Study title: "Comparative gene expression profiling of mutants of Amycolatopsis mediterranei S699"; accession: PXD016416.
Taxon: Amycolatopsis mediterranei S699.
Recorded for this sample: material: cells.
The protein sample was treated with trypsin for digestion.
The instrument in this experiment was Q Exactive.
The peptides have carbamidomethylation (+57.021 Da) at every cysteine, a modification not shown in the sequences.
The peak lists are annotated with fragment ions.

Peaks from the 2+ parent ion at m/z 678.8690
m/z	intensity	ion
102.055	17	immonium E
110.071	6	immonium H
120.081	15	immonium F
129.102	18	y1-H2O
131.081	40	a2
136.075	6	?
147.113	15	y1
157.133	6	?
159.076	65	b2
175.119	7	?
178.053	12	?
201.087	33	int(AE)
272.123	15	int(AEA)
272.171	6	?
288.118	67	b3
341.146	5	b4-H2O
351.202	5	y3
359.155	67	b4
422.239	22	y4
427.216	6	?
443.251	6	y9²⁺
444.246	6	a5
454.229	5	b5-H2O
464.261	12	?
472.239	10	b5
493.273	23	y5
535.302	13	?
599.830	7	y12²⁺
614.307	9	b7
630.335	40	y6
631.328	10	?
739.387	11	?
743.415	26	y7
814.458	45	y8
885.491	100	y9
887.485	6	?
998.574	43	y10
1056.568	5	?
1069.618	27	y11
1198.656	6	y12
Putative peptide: SAEALAALHAAGFK
Probability correct: 99%
Calculated mass: 1355.7197 Da | Precursor error: +2.7 ppm | Share of listed intensity explained: 88% | Backbone bonds with an ion: 11 of 13 | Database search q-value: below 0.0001 | Protein: Probable adenylyltransferase/sulfurtransferase MoeZ (RAM_05685, A0A9R0U6I5) | Measured neutral mass: 1355.723 Da | Residues whose order the peaks leave open: S1-A2, G12-F13